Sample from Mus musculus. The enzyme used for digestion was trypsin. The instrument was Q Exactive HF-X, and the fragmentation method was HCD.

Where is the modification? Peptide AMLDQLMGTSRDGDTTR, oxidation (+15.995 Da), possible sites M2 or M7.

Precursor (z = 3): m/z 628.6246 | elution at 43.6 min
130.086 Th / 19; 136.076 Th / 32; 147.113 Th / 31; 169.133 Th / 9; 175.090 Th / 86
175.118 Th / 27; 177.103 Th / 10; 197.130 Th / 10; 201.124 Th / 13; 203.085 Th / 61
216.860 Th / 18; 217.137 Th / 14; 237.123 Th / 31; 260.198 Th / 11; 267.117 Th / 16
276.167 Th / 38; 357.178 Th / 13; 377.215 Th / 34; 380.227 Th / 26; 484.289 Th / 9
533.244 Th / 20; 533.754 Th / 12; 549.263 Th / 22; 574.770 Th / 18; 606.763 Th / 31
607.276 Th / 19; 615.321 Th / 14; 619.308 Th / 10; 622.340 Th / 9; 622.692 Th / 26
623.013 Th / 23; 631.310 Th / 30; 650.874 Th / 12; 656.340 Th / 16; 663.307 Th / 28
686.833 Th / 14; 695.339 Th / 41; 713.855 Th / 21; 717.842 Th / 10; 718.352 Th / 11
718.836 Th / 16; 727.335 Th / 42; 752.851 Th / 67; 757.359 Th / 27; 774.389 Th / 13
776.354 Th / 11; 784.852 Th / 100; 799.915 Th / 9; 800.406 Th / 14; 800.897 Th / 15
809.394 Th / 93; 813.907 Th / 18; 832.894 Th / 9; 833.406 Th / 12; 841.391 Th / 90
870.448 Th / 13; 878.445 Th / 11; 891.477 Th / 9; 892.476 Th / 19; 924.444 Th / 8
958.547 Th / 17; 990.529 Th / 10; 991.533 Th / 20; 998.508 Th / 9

For b2 at 203.085, y14++ at 784.852 and y15++ at 841.391, M7 gives a match and placement on M2 gives none. Site assignment: M7 (AMLDQLM[Oxidation]GTSRDGDTTR).

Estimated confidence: near certain, 99%
Fragment ions: 175.118 -> y1 +R | 276.167 -> y2 +T | 377.215 -> y3 +T | 549.263 -> y5 +GD | 533.244 -> y10++ | 606.763 -> y11++ +M[Oxidation] | 663.307 -> y12++ +L | 727.335 -> y13++ +Q | 784.852 -> y14++ +D | 841.391 -> y15++ +L | 203.085 -> b2 +AM | 574.770 -> y11-CH4SO++ | 631.310 -> y12-CH4SO++ | 695.339 -> y13-CH4SO++ | 718.836 -> y13-NH3++ | 752.851 -> y14-CH4SO++ | 809.394 -> y15-CH4SO++ | 832.894 -> y15-NH3++ | 175.090 -> a2 | 357.178 -> int LDQ